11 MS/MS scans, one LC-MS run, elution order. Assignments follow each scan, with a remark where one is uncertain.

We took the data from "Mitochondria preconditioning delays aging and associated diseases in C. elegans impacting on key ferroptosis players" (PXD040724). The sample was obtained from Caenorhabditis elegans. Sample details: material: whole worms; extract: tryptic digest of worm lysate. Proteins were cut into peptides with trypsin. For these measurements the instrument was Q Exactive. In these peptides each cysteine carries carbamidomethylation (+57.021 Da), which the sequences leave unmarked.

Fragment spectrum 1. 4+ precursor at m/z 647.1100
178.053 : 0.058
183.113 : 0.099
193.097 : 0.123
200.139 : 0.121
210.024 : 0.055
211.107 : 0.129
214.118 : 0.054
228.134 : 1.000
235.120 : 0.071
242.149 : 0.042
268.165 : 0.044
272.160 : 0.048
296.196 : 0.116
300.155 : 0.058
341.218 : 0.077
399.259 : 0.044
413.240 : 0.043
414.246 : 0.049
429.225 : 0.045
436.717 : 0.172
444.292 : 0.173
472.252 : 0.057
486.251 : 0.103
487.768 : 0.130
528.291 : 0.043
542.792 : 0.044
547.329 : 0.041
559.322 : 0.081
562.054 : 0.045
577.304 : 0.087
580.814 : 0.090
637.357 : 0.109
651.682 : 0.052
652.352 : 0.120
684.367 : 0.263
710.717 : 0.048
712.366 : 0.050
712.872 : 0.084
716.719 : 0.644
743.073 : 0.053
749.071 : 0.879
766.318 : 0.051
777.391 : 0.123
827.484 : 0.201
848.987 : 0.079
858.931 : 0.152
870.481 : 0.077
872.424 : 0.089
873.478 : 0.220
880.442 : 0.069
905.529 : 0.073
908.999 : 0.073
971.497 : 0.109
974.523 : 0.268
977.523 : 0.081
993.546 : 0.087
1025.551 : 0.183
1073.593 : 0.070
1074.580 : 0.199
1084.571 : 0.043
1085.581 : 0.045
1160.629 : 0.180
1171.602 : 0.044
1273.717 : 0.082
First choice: INIPPPHVTN[+0.9840]EVISVTGEKDGVLR
Match confidence: about even, 60%
Also possible: INIPPPHVTNEVISVTGEKDGVLR with an M+1 precursor - less likely, 30%
The 1 Da shift has two readings: isotope or deamidation.
Fragment matches, assuming the first:
a2: 200.139
b2-NH3: 211.107
b2: 228.134
internal PH: 235.120
b3: 341.218
internal VISV: 399.259
internal PPPH: 429.225
y4: 444.292
y9^2+: 487.768
y10-H2O^2+: 528.291
b10^2+: 542.792
y5: 559.322
y21^4+: 562.054
y11^2+: 580.814
y12^2+: 637.357
y19^3+: 684.367
y20^3+: 716.719
y21^3+: 749.071
y8: 873.478
y17^2+: 908.999
y9: 974.523
y18^2+: 977.523
y10: 1073.593
y20^2+: 1074.580
b10: 1084.571
b10 iso1: 1085.581
y11: 1160.629
y12: 1273.717

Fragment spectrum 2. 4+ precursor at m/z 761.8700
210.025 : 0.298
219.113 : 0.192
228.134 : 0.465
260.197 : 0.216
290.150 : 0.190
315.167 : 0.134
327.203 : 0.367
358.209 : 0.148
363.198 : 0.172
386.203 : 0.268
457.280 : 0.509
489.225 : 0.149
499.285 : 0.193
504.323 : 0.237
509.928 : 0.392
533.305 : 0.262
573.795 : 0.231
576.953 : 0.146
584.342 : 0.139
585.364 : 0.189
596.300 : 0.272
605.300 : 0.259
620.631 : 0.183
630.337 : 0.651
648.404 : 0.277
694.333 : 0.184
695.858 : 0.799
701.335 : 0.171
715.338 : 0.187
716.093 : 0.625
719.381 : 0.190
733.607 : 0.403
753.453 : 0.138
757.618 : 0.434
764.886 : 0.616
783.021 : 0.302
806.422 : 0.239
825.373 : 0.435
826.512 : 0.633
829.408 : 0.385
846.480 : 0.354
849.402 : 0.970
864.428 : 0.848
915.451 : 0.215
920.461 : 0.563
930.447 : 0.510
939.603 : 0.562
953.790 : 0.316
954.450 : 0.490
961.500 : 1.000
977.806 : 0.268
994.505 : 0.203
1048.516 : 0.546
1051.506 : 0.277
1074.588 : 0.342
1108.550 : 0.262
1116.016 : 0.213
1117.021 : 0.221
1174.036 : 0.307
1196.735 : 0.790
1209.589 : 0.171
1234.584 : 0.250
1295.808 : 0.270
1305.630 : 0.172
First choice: IASNIAKDEGWMAEHMLIMGVTRPCGR with an M+1 precursor
Match confidence: highly likely, 85%
Also possible: -
PTMs: only the fixed ones
Matched intensity: 22%
Bond coverage: 12 of 26
Fragment matches:
internal SNI: 315.167
a4: 358.209
b4: 386.203
y4: 489.225
b5: 499.285
y13^3+: 509.928
y10^2+: 573.795
y11^2+: 630.337
b13^2+: 694.333
y12^2+: 695.858
y18^3+: 701.335
y15^2+: 864.428
y25^3+: 953.790
y18^2+: 1051.506
y19^2+: 1116.016

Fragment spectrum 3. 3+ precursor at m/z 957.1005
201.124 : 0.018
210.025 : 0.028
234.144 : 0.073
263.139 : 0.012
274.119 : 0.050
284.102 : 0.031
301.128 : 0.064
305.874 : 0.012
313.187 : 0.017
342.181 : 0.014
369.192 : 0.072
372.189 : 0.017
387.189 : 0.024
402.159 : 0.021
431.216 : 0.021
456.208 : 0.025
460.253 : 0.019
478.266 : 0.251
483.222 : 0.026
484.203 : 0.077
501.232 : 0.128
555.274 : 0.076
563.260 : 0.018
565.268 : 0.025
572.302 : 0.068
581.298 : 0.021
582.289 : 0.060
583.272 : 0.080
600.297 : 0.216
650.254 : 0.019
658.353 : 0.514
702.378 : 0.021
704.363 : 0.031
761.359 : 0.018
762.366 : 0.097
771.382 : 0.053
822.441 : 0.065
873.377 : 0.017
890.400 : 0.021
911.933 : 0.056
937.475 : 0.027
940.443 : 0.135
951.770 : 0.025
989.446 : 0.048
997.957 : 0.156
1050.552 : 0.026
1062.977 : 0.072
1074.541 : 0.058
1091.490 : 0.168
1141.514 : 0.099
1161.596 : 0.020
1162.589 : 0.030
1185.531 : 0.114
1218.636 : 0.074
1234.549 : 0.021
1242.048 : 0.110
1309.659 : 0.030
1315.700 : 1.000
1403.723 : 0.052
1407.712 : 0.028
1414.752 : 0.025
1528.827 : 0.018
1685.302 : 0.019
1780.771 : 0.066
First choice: LSWNSTGEN[+0.9840]GGENDVFSPRDEVPFSK
Match confidence: highly likely, 90%
Also possible: -
PTMs: deamidation on N9
Matched intensity: 23%
Bond coverage: 10 of 25
Fragment matches:
b2: 201.124
y2: 234.144
b3-H2O: 369.192
y4-H2O: 460.253
y4: 478.266
y10^2+: 581.298
y12^2+: 704.363
y24^3+: 890.400
y16^2+: 911.933
y17^2+: 940.443
y18-NH3^2+: 989.446
y18^2+: 997.957
y21^2+: 1141.514
y10: 1161.596
y23^2+: 1242.048

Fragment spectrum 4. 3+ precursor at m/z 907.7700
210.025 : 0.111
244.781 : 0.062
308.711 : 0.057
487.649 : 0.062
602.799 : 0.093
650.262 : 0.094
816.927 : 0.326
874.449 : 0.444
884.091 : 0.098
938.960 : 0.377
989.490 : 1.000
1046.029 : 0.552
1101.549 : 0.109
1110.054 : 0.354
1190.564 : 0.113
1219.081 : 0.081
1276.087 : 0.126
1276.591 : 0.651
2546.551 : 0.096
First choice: AVN[+0.9840]GCQLTEDLTTLSVGDRTEVGER
Match confidence: more likely than not, 75%
Also possible: AVNGCQ[+0.9840]LTEDLTTLSVGDRTEVGER - less likely, 15%
These differ only in where the modification sits.
Fragment matches, assuming the first:
y11^2+: 602.799
y15^2+: 816.927
y16^2+: 874.449
y24^3+: 884.091
y17^2+: 938.960
y18^2+: 989.490
y19^2+: 1046.029
y20-NH3^2+: 1101.549
y20^2+: 1110.054
y23^2+: 1276.087

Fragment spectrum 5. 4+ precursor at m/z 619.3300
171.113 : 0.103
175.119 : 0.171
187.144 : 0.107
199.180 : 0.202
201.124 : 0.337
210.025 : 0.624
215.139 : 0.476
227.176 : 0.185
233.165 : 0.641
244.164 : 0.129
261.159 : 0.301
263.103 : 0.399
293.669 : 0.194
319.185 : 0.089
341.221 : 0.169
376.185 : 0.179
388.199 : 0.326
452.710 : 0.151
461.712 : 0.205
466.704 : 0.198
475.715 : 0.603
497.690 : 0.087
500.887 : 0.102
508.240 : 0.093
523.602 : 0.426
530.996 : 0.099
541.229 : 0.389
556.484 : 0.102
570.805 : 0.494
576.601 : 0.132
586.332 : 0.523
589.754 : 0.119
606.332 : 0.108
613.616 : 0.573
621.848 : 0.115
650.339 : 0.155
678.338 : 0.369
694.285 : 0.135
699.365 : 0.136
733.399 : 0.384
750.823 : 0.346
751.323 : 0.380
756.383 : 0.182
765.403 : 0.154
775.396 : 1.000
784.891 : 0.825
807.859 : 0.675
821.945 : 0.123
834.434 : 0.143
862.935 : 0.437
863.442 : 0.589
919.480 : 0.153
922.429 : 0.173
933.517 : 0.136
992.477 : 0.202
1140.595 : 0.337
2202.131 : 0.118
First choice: FDILFLGVGPDGHTASIFPGKER with an M+1 precursor
Match confidence: almost certain, 99%
Also possible: -
PTMs: none
Matched intensity: 30%
Bond coverage: 12 of 22
Fragment matches:
y1: 175.119
b2: 263.103
y5^2+: 293.669
b3: 376.185
y15^3+: 523.602
y5: 586.332
y12^2+: 650.339
y6: 733.399
y14^2+: 756.383
y15^2+: 784.891
y16^2+: 834.434
y17^2+: 862.935
y17^2+ iso1: 863.442
y18^2+: 919.480
y8: 933.517

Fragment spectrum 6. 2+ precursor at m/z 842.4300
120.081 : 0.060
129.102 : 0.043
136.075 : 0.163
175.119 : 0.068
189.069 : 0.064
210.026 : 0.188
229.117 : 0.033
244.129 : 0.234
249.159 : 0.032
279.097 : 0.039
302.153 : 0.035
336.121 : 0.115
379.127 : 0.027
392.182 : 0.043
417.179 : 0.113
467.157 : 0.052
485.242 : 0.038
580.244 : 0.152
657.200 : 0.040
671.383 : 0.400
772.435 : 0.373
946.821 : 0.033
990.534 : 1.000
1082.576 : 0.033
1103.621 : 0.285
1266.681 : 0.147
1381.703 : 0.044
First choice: GMIDYIFATPQSLAR with an M+1 precursor
Match confidence: almost certain, 99%
Also possible: -
PTMs: none
Matched intensity: 78%
Bond coverage: 8 of 14
Fragment matches:
imm(F): 120.081
imm(Y): 136.075
y1: 175.119
b2: 189.069
internal ID: 229.117
internal DY: 279.097
b3: 302.153
internal IDY: 392.182
b4: 417.179
b5: 580.244
y6: 671.383
y7: 772.435
y9: 990.534
y10: 1103.621
y11: 1266.681
y12: 1381.703

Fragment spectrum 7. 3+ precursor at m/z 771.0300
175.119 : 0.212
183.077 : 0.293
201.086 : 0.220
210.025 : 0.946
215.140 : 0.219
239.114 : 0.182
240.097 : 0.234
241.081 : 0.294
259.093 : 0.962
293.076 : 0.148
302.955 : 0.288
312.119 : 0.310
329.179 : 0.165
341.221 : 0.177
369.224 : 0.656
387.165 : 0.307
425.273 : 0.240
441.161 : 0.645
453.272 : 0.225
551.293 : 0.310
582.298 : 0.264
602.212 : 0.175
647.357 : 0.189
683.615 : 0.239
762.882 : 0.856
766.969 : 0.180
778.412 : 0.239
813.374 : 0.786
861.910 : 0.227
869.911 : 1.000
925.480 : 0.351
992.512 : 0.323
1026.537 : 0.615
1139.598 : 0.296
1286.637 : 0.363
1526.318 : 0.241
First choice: EAEEILDEMSHTFNLYNVR with an M+1 precursor
Match confidence: almost certain, 99%
Also possible: -
PTMs: none
Matched intensity: 51%
Bond coverage: 9 of 18
Fragment matches:
y1: 175.119
b2-H2O: 183.077
b2: 201.086
internal HT: 239.114
internal EE-H2O: 241.081
internal EE: 259.093
b3-H2O: 312.119
b4-H2O: 441.161
y4: 551.293
y9^2+: 582.298
y5-NH3: 647.357
y6: 778.412
y13^2+: 813.374
y14^2+: 869.911
y7: 925.480
y8: 1026.537

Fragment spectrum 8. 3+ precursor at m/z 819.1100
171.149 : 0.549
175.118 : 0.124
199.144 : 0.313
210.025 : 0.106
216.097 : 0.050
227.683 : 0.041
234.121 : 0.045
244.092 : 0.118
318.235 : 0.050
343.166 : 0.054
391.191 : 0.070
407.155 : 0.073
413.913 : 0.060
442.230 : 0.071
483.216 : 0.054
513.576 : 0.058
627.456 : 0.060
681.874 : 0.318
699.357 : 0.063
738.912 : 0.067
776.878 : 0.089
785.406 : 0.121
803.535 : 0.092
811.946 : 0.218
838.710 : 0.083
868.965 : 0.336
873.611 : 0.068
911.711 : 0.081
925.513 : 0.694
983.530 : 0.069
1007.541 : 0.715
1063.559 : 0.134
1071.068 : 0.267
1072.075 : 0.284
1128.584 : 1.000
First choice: VVDQYLNFISLEDDLFVLRR with an M+1 precursor
Match confidence: highly likely, 90%
Also possible: -
PTMs: none
Matched intensity: 64%
Bond coverage: 9 of 19
Fragment matches:
a2: 171.149
y1: 175.118
b2: 199.144
internal DQ-CO: 216.097
internal DQ: 244.092
internal DQY: 407.155
b4: 442.230
y11^2+: 681.874
y6: 803.535
y13^2+: 811.946
y14^2+: 868.965
y15^2+: 925.513
y17^2+: 1071.068
y18^2+: 1128.584

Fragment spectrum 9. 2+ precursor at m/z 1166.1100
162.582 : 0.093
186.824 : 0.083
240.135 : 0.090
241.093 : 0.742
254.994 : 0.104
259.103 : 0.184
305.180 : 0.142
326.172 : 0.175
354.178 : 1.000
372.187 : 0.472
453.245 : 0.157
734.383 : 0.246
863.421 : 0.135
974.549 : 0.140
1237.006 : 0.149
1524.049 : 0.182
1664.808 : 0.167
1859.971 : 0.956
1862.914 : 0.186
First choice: NGSIVPVEITCALLENAMIASK with an M+1 precursor
Match confidence: highly likely, 90%
Also possible: -
PTMs: only the fixed ones
Matched intensity: 78%
Bond coverage: 6 of 21
Fragment matches:
b3-H2O: 241.093
b3: 259.103
y3: 305.180
internal PVE: 326.172
b4-H2O: 354.178
b4: 372.187
b5-H2O: 453.245
y7: 734.383
y8: 863.421
y17: 1859.971

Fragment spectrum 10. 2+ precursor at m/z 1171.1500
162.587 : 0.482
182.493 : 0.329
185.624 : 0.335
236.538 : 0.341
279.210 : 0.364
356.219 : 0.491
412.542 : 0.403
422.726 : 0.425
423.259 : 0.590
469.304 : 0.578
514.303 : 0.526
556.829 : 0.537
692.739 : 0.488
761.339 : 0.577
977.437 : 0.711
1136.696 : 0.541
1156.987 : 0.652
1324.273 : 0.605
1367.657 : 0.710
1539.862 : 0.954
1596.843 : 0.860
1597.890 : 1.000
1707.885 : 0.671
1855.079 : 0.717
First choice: LLELFQGPSAISSNFSLIYLK with an M+1 precursor
Match confidence: highly likely, 90%
Also possible: -
PTMs: none
Matched intensity: 30%
Bond coverage: 5 of 20
Fragment matches:
b3: 356.219
y3: 423.259
b4: 469.304
y14: 1539.862
y15: 1596.843
y16-NH3: 1707.885

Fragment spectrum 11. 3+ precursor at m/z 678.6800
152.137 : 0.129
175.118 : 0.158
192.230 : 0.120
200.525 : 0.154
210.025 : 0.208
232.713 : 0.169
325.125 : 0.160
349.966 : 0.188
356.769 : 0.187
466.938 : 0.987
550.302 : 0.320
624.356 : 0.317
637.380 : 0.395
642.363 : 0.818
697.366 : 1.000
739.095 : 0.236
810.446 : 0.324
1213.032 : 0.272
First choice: NPNIWPLMQELFEFVR with an M+1 precursor
Match confidence: about even, 45%
Also possible: N[+0.9840]PNIWPLMQELFEFVR - less likely, 20%; NPN[+0.9840]IWPLMQELFEFVR - less likely, 15%
The 1 Da shift has two readings: isotope or deamidation.
Fragment matches, assuming the first:
y1: 175.118
y4: 550.302
y5: 697.366
y6: 810.446